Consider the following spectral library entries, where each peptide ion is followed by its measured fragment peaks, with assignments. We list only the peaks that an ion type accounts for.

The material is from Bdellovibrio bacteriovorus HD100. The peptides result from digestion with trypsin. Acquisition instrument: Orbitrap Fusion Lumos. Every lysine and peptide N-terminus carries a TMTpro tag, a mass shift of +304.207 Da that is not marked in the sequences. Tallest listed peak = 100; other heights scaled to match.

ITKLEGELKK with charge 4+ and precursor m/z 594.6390
305.21	68	intact tag
390.30	26	a1
418.30	78	b1
451.32	100	y1
476.33	29	b3²⁺
498.86	28	y3²⁺
532.87	47	b4²⁺
591.89	56	y5²⁺
597.39	42	b5²⁺
642.41	25	b9³⁺
653.42	60	y9³⁺
690.42	45	b7²⁺
How sure: 99%

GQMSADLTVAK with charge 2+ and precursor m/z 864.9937
305.21	18	intact tag
362.24	24	b1
451.32	61	y1
462.30	10	a2
490.29	44	b2
522.36	75	y2
593.34	14	a3
621.33	33	b3
621.42	31	y3
708.37	34	b4
722.47	37	y4
779.40	22	b5
835.56	39	y5
855.99	20	parent-H2O²⁺
894.43	100	b6
950.58	22	y6
979.52	7	a7
1007.51	43	b7
1021.62	17	y7
1090.54	13	b8-H2O
1179.64	8	a9
1189.62	21	b9-H2O
1207.63	34	b9
1239.70	17	y9
1278.67	35	b10
How sure: 99%

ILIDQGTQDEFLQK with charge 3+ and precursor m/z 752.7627
305.21	17	intact tag
418.30	15	b1
451.32	100	y1
531.38	28	b2
579.37	32	y2
644.46	31	b3
692.46	13	y3
759.49	19	b4
839.53	11	y4
887.55	11	b5
How sure: 99%

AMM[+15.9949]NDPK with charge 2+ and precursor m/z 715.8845
305.21	9	intact tag
348.26	7	a1
376.25	18	b1
451.32	11	y1
507.29	12	b2
548.37	100	y2
590.33	3	b3-CH4SO
663.40	6	y3
683.89	83	parent-CH4SO²⁺
704.37	6	b4-CH4SO
777.44	5	y4
819.40	54	b5-CH4SO
860.48	5	y5-CH4SO
883.40	20	b5
991.53	5	y6-CH4SO
1055.52	5	y6
How sure: 99%

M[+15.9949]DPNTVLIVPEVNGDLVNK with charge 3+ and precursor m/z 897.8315
305.21	31	intact tag
326.17	17	internal VPE
440.21	100	internal PEVN
451.32	73	y1
565.36	79	y2
567.28	51	b2
664.43	35	y3
777.51	21	y4
861.41	30	b5-H2O
879.42	31	b5
978.49	47	b6
1063.60	18	y7
1091.56	57	b7
1204.65	17	b8
1303.72	24	b9
1388.77	32	y10
How sure: 99%